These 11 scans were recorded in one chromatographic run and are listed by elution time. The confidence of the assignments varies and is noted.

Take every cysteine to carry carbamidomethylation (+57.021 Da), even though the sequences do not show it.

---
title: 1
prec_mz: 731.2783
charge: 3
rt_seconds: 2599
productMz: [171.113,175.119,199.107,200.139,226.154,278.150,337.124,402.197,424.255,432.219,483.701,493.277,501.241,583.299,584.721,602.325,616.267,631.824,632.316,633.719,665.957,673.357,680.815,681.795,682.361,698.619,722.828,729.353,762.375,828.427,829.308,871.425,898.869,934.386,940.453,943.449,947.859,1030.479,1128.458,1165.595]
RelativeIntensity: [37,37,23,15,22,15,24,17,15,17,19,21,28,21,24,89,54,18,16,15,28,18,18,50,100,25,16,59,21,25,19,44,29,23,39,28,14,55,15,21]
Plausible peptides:
* KASDDS(ph)NEHSDVIDS(ph)QER	80%
* KAS(ph)DDSNEHSDVIDS(ph)QER	20%
The site of the modification is ambiguous.
Observed mass: 2190.813 Da
Fragment annotation (top candidate): 175.119 is y1, 200.139 is b2, 402.197 is b4, 432.219 is y3, 483.701 is b9-H3PO4 2+, 501.241 is y4-H3PO4, 584.721 is b11-H3PO4 2+, 616.267 is y5-H3PO4, 633.719 is b11 2+, 698.619 is precursor-H3PO4 3+, 729.353 is y6-H3PO4, 828.427 is y7-H3PO4, 829.308 is y13-H2O 2+, 943.449 is y8-H3PO4, 947.859 is y16-H3PO4 2+, 1030.479 is y9-H3PO4, 1128.458 is y9

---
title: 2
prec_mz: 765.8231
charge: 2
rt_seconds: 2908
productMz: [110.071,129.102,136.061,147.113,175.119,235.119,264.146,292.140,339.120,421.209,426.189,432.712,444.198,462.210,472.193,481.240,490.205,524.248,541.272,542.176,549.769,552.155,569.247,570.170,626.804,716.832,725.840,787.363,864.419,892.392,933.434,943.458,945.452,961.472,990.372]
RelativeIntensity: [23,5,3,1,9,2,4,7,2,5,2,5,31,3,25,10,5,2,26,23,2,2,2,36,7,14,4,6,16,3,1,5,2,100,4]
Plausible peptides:
* (pyro)-QS(ph)PGHPPPEPGPDR	90%
Mass error: +1.1 ppm; Observed mass: 1529.632 Da
Fragment annotation: 110.071 is immonium H, 175.119 is y1, 235.119 is internal HP, 292.140 is internal PGH, 421.209 is internal PPPE, 432.712 is y8 2+, 472.193 is b5-H3PO4, 481.240 is y9 2+, 524.248 is y5-NH3, 541.272 is y5, 542.176 is a5, 549.769 is y10 2+, 552.155 is b5-H2O, 569.247 is b6-H3PO4, 570.170 is b5, 626.804 is y12 2+, 716.832 is precursor-H3PO4 2+, 864.419 is y8, 892.392 is b9-H3PO4, 943.458 is y9-H2O, 961.472 is y9, 990.372 is b9

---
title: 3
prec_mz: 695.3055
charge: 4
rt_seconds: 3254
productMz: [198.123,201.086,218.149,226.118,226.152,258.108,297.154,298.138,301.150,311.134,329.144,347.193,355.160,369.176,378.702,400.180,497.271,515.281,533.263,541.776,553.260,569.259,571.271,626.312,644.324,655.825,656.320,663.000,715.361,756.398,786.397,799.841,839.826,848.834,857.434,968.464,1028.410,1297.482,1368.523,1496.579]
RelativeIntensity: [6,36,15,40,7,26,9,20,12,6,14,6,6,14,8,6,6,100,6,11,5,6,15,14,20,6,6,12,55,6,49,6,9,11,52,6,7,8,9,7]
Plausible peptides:
* AEGAATEEEGT(ph)PKESEPQAAAEPAEAK	65%
* AEGAATEEEGTPKES(ph)EPQAAAEPAEAK	20%
* AEGAAT(ph)EEEGTPKESEPQAAAEPAEAK	15%
The site of the modification is ambiguous.
Observed mass: 2777.193 Da
Fragment annotation (top candidate): 198.123 is internal PQ-CO, 201.086 is b2, 218.149 is y2, 226.118 is internal PQ, 258.108 is b3, 297.154 is internal PQA, 298.138 is internal AEP, 301.150 is a4, 311.134 is b4-H2O, 329.144 is b4, 347.193 is y3, 355.160 is internal EPQ, 369.176 is internal AAEP, 400.180 is b5, 497.271 is y5-H2O, 515.281 is y5, 533.263 is y11-NH3 2+, 541.776 is y11 2+, 571.271 is internal PKESE, 626.312 is y6-H2O, 644.324 is y6, 715.361 is y7, 786.397 is y8, 799.841 is b16-H3PO4 2+, 839.826 is b16-H2O 2+, 848.834 is b16 2+, 857.434 is y9, 968.464 is y10-NH3, 1028.410 is b11-H3PO4

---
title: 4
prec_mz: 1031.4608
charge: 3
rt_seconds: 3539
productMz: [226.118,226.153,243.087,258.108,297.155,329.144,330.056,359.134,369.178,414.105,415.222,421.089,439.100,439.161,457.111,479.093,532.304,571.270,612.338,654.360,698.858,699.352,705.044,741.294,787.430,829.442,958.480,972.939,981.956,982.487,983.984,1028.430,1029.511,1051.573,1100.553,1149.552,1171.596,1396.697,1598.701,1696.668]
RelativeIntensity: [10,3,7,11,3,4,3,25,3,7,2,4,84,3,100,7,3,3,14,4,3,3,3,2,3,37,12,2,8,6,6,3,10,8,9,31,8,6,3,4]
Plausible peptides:
* AEGAATEEEGT(ph)PKESEPQAAAEPAEAKEGK	50%
* AEGAAT(ph)EEEGTPKESEPQAAAEPAEAKEGK	40%
The site of the modification is ambiguous.
Observed mass: 3091.361 Da
Fragment annotation (top candidate): 258.108 is b3, 297.155 is internal PQA, 329.144 is b4, 415.222 is y8 2+, 532.304 is y5, 571.270 is internal PKESE, 698.858 is y14 2+, 741.294 is b8-H2O, 829.442 is y8, 958.480 is y9, 983.984 is y19 2+, 1028.430 is b11-H3PO4, 1029.511 is y10, 1100.553 is y11, 1171.596 is y12, 1396.697 is y14, 1598.701 is b16-H3PO4, 1696.668 is b16

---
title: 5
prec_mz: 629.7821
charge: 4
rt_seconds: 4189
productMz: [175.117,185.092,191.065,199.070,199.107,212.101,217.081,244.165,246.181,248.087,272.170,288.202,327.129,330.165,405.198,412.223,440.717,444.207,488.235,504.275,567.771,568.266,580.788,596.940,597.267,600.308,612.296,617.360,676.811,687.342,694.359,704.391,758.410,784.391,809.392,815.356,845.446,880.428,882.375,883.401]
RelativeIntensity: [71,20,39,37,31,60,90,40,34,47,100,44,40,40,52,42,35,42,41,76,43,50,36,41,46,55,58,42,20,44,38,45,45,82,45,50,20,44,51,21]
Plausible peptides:
* REHASIDAQSGAEAPNPSTSAS(ph)PR	85%
Mass error: -3.8 ppm; Observed mass: 2515.099 Da
Fragment annotation: 175.117 is y1, 185.092 is internal PS, 212.101 is internal PN, 272.170 is y2, 405.198 is b7 2+, 412.223 is y4-H3PO4, 440.717 is b8 2+, 444.207 is internal PSTSA, 567.771 is b11-H2O 2+, 568.266 is b11-NH3 2+, 600.308 is y6-H3PO4, 612.296 is b12 2+, 676.811 is b13 2+, 687.342 is y7-H3PO4, 694.359 is b6, 784.391 is y8-H3PO4, 809.392 is b7, 880.428 is b8, 882.375 is y8

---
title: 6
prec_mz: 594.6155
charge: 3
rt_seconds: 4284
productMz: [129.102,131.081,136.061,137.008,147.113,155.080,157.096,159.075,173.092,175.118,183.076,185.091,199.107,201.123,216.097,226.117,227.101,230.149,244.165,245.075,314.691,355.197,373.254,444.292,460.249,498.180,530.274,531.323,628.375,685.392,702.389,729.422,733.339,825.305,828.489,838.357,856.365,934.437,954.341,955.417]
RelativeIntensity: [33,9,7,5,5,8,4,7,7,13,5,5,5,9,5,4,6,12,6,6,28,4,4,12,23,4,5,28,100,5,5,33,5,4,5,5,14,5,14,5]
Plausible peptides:
* TKS(ph)PTDDEVTPSAVVR	80%
* TKSPT(ph)DDEVTPSAVVR	15%
The site of the modification is ambiguous.
Observed mass: 1780.825 Da
Fragment annotation (top candidate): 131.081 is internal SA-CO, 157.096 is internal PS-CO, 159.075 is internal SA, 175.118 is y1, 185.091 is internal PS, 199.107 is internal PT, 201.123 is internal VT, 230.149 is b2, 245.075 is internal DE, 314.691 is y6 2+, 355.197 is internal PSAV, 373.254 is y3, 444.292 is y4, 531.323 is y5, 628.375 is y6, 729.422 is y7, 825.305 is b7, 828.489 is y8, 856.365 is b8-H3PO4, 954.341 is b8

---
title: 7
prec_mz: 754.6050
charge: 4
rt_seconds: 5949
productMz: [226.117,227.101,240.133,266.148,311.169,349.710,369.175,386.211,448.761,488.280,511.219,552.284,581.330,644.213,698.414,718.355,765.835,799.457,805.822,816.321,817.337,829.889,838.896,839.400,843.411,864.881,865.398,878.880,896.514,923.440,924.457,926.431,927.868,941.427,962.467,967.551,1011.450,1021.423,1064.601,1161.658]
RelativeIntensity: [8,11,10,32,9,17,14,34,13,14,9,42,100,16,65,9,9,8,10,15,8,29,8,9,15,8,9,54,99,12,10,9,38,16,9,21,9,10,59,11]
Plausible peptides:
* SAARPS(ph)PS(ph)PERSSTGPEPPAPTPLLAER	60%
* SAARPS(ph)PSPERSS(ph)TGPEPPAPTPLLAER	10%
* SAARPS(ph)PSPERS(ph)STGPEPPAPTPLLAER	10%
The site of the modification is ambiguous.
Observed mass: 3014.391 Da
Fragment annotation (top candidate): 227.101 is internal PE, 266.148 is internal PPA, 349.710 is y6 2+, 386.211 is b4, 448.761 is y8 2+, 488.280 is y4, 552.284 is b6-H3PO4, 581.330 is y11 2+, 698.414 is y6, 765.835 is b15-H3PO4 2+, 799.457 is y7, 805.822 is b15-H2O 2+, 878.880 is b17-H3PO4 2+, 896.514 is y8, 927.868 is b17 2+, 967.551 is y9, 1011.450 is b20-H3PO4 2+, 1064.601 is y10, 1161.658 is y11

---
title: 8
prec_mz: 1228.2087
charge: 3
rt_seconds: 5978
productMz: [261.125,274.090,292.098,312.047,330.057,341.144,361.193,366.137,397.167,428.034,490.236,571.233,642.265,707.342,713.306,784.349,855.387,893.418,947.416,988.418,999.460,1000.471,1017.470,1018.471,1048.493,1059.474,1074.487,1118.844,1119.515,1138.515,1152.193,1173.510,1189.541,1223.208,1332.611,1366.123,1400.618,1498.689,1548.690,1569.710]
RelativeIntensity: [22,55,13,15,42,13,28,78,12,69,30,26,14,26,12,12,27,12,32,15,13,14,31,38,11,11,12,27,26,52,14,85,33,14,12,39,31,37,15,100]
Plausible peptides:
* ETPSSSPVS(ph)PQETPQHESKPGLEPEPSSADEWR	85%
Mass error: -1.8 ppm; Observed mass: 3681.604 Da
Fragment annotation: 361.193 is y2, 397.167 is b4-H2O, 490.236 is y3, 571.233 is b6-H2O, 707.342 is internal PQHESK, 947.416 is y8, 1017.470 is y18-NH3 2+, 1138.515 is y20 2+, 1173.510 is y10, 1366.123 is y24 2+, 1400.618 is y25-H3PO4 2+, 1498.689 is y27-H3PO4 2+, 1569.710 is y14

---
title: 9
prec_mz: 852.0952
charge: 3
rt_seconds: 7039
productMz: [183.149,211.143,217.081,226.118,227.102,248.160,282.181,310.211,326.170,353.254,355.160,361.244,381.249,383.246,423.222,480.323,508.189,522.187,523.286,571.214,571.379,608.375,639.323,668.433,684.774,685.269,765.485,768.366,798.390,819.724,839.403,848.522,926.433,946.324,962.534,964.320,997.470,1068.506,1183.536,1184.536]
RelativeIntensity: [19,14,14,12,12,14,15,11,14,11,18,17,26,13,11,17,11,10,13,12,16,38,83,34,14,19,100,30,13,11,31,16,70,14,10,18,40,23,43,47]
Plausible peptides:
* APLVVQPEQTASEEET(ph)PPPLLTK	85%
* APLVVQPEQT(ph)ASEEETPPPLLTK	5%
* APLVVQPEQTAS(ph)EEETPPPLLTK	5%
The site of the modification is ambiguous.
Mass error: +0.9 ppm; Observed mass: 2553.264 Da
Fragment annotation (top candidate): 248.160 is y2, 282.181 is b3, 310.211 is internal PLV, 353.254 is a4, 355.160 is internal QPE, 361.244 is y3, 381.249 is b4, 383.246 is y7 2+, 571.379 is y5, 608.375 is b6, 668.433 is y6, 765.485 is y7, 848.522 is y8-H3PO4, 962.534 is b9

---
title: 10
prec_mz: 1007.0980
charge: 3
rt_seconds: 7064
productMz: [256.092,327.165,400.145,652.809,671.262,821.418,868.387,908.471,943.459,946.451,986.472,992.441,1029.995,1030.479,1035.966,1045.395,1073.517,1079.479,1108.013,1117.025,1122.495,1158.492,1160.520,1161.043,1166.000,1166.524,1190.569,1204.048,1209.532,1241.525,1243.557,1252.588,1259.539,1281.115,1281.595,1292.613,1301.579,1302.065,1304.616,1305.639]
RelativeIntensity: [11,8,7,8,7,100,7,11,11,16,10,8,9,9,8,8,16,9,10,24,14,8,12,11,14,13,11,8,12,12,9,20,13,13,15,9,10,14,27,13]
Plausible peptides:
* ASDSGPSSSSSSSSS(ph)PPRTPFPYITCHR	60%
* ASDSGPSSSSSS(ph)SSSPPRTPFPYITCHR	10%
* ASDSGPSSSSSSS(ph)SSPPRTPFPYITCHR	10%
* ASDSGPSSSSSSSS(ph)SPPRTPFPYITCHR	5%
The site of the modification is ambiguous.
Observed mass: 3018.272 Da
Fragment annotation (top candidate): 256.092 is b3-H2O, 400.145 is b5-H2O, 671.262 is b8-H2O, 821.418 is y13 2+, 946.451 is y7, 986.472 is y17-H3PO4 2+, 1029.995 is y18-H3PO4 2+, 1073.517 is y19-H3PO4 2+, 1117.025 is y20-H3PO4 2+, 1122.495 is y19 2+, 1158.492 is b23-H2O 2+, 1160.520 is y21-H3PO4 2+, 1166.000 is y20 2+, 1190.569 is y9, 1204.048 is y22-H3PO4 2+, 1209.532 is y21 2+, 1252.588 is y23-H3PO4 2+, 1281.115 is y24-H3PO4 2+, 1301.579 is y23 2+

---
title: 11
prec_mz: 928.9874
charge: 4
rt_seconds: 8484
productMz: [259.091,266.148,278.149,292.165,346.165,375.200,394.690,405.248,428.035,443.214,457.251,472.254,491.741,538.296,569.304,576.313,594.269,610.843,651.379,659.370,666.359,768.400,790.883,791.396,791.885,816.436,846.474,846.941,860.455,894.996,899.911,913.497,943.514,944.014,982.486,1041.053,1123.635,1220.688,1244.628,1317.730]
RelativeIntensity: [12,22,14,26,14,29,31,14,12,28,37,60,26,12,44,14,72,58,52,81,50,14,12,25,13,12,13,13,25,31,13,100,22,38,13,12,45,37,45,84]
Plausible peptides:
* GNLPVVAPPAPCAPPPPPPPPPPT(ph)PPPLPPASVLSDK	90%
Mass error: +1.8 ppm; Observed mass: 3711.920 Da
Fragment annotation: 266.148 is internal APP, 292.165 is internal PPP, 405.248 is internal PPPL, 457.251 is y9 2+, 594.269 is internal PPAPCA, 610.843 is y12 2+, 651.379 is b7, 659.370 is y13 2+, 816.436 is y8, 846.474 is y17-H3PO4 2+, 846.941 is y16 2+, 894.996 is y18-H3PO4 2+, 913.497 is y9, 943.514 is y19-H3PO4 2+, 944.014 is y19-H3PO4 2+ isotope, 1041.053 is y20 2+, 1123.635 is y11, 1220.688 is y12, 1244.628 is b13, 1317.730 is y13

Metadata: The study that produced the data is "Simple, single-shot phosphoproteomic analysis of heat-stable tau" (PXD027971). Species listed for the study: Macaca mulatta and Rattus norvegicus. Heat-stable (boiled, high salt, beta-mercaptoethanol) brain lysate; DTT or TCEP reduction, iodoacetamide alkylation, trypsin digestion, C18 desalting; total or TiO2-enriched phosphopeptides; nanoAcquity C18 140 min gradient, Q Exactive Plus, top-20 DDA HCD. Conditions of this sample: material: dorsolateral prefrontal cortex; time: 15.5 years of age; age group: young; extract: heat-stable fraction, TiO2 phosphopeptide enrichment. Digestion protease: trypsin.